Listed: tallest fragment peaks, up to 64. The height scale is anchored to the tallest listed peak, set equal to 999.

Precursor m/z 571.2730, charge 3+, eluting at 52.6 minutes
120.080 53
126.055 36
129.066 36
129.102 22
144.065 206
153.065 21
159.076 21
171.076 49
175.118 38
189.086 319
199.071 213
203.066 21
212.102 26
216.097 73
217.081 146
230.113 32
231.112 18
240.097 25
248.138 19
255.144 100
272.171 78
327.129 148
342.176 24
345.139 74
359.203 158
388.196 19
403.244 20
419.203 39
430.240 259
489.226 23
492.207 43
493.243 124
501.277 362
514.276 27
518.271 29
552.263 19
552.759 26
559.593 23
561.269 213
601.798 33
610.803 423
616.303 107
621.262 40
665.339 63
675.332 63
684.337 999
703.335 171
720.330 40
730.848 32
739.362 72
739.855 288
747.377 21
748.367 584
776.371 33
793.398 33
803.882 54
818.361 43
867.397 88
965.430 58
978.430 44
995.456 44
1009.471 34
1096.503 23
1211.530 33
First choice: DTQFVRFDSDAASPR
Conf.: very strong
Also possible: none
Calculated mass: 1710.7962 Da
Explained intensity: 82%
Cleavages seen: 13 of 14
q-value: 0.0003
Neutral mass: 1710.797 Da
Order taken from the database: D1-T2
Peak assignments: 684.337 is y12++, 748.367 is y13++, 610.803 is y11++, 501.277 is y5+, 189.086 is a2+, 739.855 is y13-NH3++, 430.240 is y4+, 199.071 is b2-H2O+, 561.269 is y10++, 703.335 is y7+, 359.203 is y3+, 327.129 is b3-H2O+, 217.081 is b2+, 616.303 is y6+, 255.144 is y2-NH3+, 272.171 is y2+, 345.139 is b3+, 739.362 is y13-H2O++, 675.332 is y12-H2O++, 965.430 is y9+, 120.080 is imm(F), 492.207 is b4+, 818.361 is y8+, 419.203 is int. RFD, 175.118 is y1+, 1009.471 is b8+, 1211.530 is b10+, 601.798 is y11-H2O++, 230.113 is int. TQ, 518.271 is int. VRFD, 212.102 is int. TQ-H2O, 552.759 is y10-NH3++, 342.176 is y3-NH3+, 1096.503 is b9+, 747.377 is b6+, 159.076 is int. AS, 203.066 is int. DS, 403.244 is int. FVR, 552.263 is y10-H2O++

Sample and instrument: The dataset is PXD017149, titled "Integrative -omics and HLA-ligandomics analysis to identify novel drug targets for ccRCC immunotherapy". The material is from Homo sapiens. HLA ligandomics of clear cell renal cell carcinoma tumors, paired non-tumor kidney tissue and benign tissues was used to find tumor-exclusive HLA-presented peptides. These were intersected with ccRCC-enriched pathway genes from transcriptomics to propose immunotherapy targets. Sample details: material: tumor tissue; clinical group: clear cell renal cell carcinoma; extract: HLA class II peptides (Tü39 and L243 immunoprecipitation). Enzyme field: none; sample not digested. The mass spectrometer used was LTQ Orbitrap, with HCD as the fragmentation method.